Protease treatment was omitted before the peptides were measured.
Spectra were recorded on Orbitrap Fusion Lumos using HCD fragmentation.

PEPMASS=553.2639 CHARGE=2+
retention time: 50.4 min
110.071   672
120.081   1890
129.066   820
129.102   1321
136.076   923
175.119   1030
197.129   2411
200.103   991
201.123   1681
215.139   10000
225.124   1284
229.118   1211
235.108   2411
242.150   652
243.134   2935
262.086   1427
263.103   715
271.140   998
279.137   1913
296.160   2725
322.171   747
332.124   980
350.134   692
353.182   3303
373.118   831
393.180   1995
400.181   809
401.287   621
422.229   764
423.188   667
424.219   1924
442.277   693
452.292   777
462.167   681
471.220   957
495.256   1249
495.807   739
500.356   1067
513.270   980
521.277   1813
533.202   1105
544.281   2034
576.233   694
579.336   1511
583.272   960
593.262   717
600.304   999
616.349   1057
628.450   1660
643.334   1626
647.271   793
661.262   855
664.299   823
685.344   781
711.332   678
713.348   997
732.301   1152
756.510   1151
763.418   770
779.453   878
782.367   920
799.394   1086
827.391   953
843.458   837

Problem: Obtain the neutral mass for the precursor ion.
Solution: 1104.513 Da, from (m/z − 1.00728) × 2.

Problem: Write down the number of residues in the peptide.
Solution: 11 residues.

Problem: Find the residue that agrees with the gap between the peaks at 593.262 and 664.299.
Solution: Gap of 71.037 observed, consistent with residue mass 71.037 for alanine (A).

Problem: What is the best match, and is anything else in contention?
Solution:
1. EIAGAAAENM[Oxidation]L - 99%

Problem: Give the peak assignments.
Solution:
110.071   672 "unassigned"
120.081   1890 "unassigned"
129.066   820 "unassigned"
129.102   1321 "unassigned"
136.076   923 "unassigned"
175.119   1030 "unassigned"
197.129   2411 "unassigned"
200.103   991 "internal AGA"
201.123   1681 "unassigned"
215.139   10000 "a2"
225.124   1284 "b2-H2O"
229.118   1211 "unassigned"
235.108   2411 "unassigned"
242.150   652 "internal IAG"
243.134   2935 "b2"
262.086   1427 "unassigned"
263.103   715 "unassigned"
271.140   998 "internal AGAA"
279.137   1913 "y2"
296.160   2725 "b3-H2O"
322.171   747 "unassigned"
332.124   980 "unassigned"
350.134   692 "unassigned"
353.182   3303 "b4-H2O"
373.118   831 "unassigned"
393.180   1995 "y3"
400.181   809 "unassigned"
401.287   621 "unassigned"
422.229   764 "unassigned"
423.188   667 "unassigned"
424.219   1924 "b5-H2O"
442.277   693 "unassigned"
452.292   777 "unassigned"
462.167   681 "internal AENM[Oxidation]"
471.220   957 "unassigned"
495.256   1249 "b6-H2O"
495.807   739 "unassigned"
500.356   1067 "unassigned"
513.270   980 "b6"
521.277   1813 "unassigned"
533.202   1105 "unassigned"
544.281   2034 "unassigned"
576.233   694 "y5-NH3"
579.336   1511 "unassigned"
583.272   960 "unassigned"
593.262   717 "y5"
600.304   999 "y6-CH4SO"
616.349   1057 "unassigned"
628.450   1660 "unassigned"
643.334   1626 "unassigned"
647.271   793 "y6-NH3"
661.262   855 "unassigned"
664.299   823 "y6"
685.344   781 "unassigned"
711.332   678 "unassigned"
713.348   997 "b8"
732.301   1152 "unassigned"
756.510   1151 "unassigned"
763.418   770 "unassigned"
779.453   878 "unassigned"
782.367   920 "unassigned"
799.394   1086 "a9"
827.391   953 "b9"
843.458   837 "unassigned"

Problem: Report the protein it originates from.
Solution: GTPase-activating protein and VPS9 domain-containing protein 1 (GAPVD1, Q14C86), residues 675 to 685.

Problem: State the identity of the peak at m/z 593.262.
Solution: The identity of the m/z 593.262 peak is y5: the last 5 residues (AENML), charge 1+.